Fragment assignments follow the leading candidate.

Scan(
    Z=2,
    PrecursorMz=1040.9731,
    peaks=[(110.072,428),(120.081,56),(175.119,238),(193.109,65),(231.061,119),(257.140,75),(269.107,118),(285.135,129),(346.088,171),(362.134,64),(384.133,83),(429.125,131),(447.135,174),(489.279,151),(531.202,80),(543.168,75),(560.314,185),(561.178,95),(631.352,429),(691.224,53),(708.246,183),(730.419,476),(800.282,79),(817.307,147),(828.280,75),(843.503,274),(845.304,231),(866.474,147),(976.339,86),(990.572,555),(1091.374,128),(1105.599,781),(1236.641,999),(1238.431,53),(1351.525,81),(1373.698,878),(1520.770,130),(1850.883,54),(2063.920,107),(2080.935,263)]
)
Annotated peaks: 110.072 immonium H; 120.081 immonium F; 175.119 y1; 231.061 b2; 257.140 internal FH-CO; 269.107 internal HM; 285.135 internal FH; 346.088 b3; 384.133 internal HMD; 429.125 b4-H2O; 447.135 b4; 489.279 y4; 531.202 internal FHMD; 543.168 b5-H2O; 560.314 y5; 561.178 b5; 631.352 y6; 691.224 b6-NH3; 708.246 b6; 730.419 y7; 817.307 a7; 828.280 b7-NH3; 843.503 y8; 845.304 b7; 976.339 b8; 990.572 y9; 1091.374 b9; 1105.599 y10; 1236.641 y11; 1238.431 b10; 1351.525 b11; 1373.698 y12; 1520.770 y13; 1850.883 y16; 2080.935 prec
Rank 1: DDDTNFHMDFIVAASNLR
Confidence: confident
Mods: none; Intensity explained: 95%; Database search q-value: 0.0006

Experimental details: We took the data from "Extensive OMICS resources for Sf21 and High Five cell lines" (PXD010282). The study covers Spodoptera frugiperda and Trichoplusia ni. Experimental condition: strain: Sf21; material: cells; extract: tryptic peptides, high pH reversed-phase prefractionated; method: MaxQuant Andromeda peak list, HCD FTMS. Protease: trypsin. Processing: isotope clusters collapsed and converted to charge 1; other peaks left as measured.